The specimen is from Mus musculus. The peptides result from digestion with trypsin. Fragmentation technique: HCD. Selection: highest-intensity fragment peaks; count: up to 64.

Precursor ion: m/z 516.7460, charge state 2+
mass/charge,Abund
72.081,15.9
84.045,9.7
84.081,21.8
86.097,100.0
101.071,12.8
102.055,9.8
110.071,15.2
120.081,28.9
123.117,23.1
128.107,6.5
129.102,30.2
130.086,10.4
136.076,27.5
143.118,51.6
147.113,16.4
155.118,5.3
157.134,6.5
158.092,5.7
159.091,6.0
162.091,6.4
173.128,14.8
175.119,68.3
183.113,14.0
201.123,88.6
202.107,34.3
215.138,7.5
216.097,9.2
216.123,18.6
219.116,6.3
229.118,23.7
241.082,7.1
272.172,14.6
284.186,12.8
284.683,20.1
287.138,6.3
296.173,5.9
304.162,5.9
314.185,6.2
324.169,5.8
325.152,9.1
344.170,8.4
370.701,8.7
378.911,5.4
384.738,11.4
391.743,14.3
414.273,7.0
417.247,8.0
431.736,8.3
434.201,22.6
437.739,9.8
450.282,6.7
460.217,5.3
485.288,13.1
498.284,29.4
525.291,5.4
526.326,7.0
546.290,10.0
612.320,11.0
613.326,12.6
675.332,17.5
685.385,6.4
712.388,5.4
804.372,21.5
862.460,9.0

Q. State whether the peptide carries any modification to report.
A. No, none to report.

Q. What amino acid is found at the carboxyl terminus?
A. Residue: arginine (R).

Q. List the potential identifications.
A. DLEEELER [confident, 99%]

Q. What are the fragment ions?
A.
175.119	y1 +R
304.162	y2 +E
417.247	y3 +L
546.290	y4 +E
675.332	y5 +E
804.372	y6 +E
229.118	b2 +DL
158.092	y1-NH3
287.138	y2-NH3
201.123	a2
84.045	imm E-H2O
86.097	imm L/I
102.055	imm E

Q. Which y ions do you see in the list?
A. y1, y2, y3, y4, y5 and y6.